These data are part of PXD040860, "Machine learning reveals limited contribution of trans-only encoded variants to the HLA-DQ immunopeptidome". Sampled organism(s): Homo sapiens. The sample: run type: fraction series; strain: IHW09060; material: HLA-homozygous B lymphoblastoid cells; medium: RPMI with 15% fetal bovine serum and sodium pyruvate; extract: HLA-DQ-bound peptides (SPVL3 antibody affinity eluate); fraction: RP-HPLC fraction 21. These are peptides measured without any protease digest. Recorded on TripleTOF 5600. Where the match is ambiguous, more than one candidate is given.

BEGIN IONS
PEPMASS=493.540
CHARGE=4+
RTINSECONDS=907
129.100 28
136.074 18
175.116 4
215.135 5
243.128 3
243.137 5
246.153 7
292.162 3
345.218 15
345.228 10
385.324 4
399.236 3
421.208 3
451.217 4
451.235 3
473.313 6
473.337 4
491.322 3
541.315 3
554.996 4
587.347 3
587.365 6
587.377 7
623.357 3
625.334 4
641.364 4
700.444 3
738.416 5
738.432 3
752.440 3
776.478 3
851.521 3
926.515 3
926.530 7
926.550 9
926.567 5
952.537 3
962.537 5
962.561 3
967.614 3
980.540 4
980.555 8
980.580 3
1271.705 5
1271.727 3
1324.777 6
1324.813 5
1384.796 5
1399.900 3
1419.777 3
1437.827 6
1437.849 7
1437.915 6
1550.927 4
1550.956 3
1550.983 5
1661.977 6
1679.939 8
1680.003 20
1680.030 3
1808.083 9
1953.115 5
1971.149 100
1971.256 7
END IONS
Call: YKELIERIPELNKVAR (99%)
Formula: C89H151N25O25
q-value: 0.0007
Residues whose order the peaks leave open: R7-I8, P9-E10
Fragment ions: immonium Y = 136.074, y1 = 175.116, y2 = 246.153, b2 = 292.162, y3 = 345.228, y10^3 = 399.236, b3 = 421.208, y4 = 473.313, y5 = 587.365, y6 = 700.444, y8 = 926.550, b10 = 1271.705, y11 = 1324.777, b11 = 1384.796, y12 = 1437.849, y13 = 1550.927, y14-H2O = 1661.977, y14 = 1680.003, y15 = 1808.083, precursor = 1971.149